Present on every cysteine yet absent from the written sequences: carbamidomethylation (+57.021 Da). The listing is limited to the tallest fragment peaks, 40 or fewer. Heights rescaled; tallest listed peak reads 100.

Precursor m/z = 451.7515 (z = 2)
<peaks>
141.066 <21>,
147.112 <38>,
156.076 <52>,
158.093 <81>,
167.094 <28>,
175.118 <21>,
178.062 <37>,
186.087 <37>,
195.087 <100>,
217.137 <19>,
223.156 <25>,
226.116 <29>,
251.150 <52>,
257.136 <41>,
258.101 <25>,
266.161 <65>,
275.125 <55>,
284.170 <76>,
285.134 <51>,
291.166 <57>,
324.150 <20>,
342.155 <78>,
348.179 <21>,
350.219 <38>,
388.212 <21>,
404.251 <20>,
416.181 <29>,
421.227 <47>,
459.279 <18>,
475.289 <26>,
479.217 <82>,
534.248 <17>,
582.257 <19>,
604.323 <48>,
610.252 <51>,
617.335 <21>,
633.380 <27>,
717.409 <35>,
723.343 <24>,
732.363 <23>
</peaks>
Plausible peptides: {"NAIEALGSK": 0.99}
Mods: none
Monoisotopic mass: 901.4869 Da
Precursor error: +1.7 ppm
Cleavages seen: 6 of 8
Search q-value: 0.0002
Protein: Protein FAM3B (FAM3B, P58499)
Location: 169-177
Species: Homo sapiens
Residues the ladder does not order: N1-A2, G7-S8
Ions assigned:
m/z 158.09: a2
m/z 291.17: y3
m/z 604.32: y6
m/z 147.11: y1
m/z 186.09: b2
m/z 717.41: y7
m/z 475.29: y5
m/z 404.25: y4
Probably co-isolated: GHFHMIVIHHK, 3+, precursor 452.58. Ions: b2 195.09, y2 284.17, b3 342.16, y3 421.23, b4 479.22, b5 610.25, y5 633.38, b6 723.34

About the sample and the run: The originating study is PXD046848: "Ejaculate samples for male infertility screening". Species sampled: Homo sapiens. Recorded for this sample: material: seminal plasma; clinical group: healthy normozoospermic fertile. Proteins were subjected to digestion with trypsin. Mass spectrometer used: Q Exactive HF.